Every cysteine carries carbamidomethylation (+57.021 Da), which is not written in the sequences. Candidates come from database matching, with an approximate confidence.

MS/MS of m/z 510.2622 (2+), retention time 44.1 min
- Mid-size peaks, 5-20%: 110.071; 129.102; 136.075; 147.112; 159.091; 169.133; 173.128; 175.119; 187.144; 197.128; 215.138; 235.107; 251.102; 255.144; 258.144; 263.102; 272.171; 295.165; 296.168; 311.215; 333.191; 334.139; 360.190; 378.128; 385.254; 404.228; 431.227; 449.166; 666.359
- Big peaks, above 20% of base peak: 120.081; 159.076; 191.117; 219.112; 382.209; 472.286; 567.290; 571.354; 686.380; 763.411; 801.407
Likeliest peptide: AFDDVSLPR
Confidence: confident, 99%
Chemical formula: C45H70N12O15
Precursor error: +1.5 ppm
Bonds covered: 7 of 8
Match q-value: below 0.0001
Protein match: Uncharacterized protein LOC116290008 (LOC116290008, A0A6P8H8T6)
Fragment matches: {"y1": 175.119, "y2": 272.171, "y3": 385.254, "y4": 472.286, "y5": 571.354, "y6": 686.380, "y7": 801.407, "b2": 219.112, "b3": 334.139, "b4": 449.166, "y2-NH3": 255.144, "a2": 191.117, "FD-CO internal": 235.107, "FD internal": 263.102, "FDD internal": 378.128, "Imm-F": 120.081}
Probable second peptide in the scan: TGVPVYAWK [z=2] - y1 147.112, b2 159.076, b3 258.144, y2 333.191, y3 404.228, y4 567.290, y5 666.359, y6 763.411

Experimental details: The sample is from Actinia fragacea. Conditions of this sample: material: nematocysts; extract: SDT buffer protein extract, trypsin digest. Protease used: trypsin. The instrument was Q Exactive HF.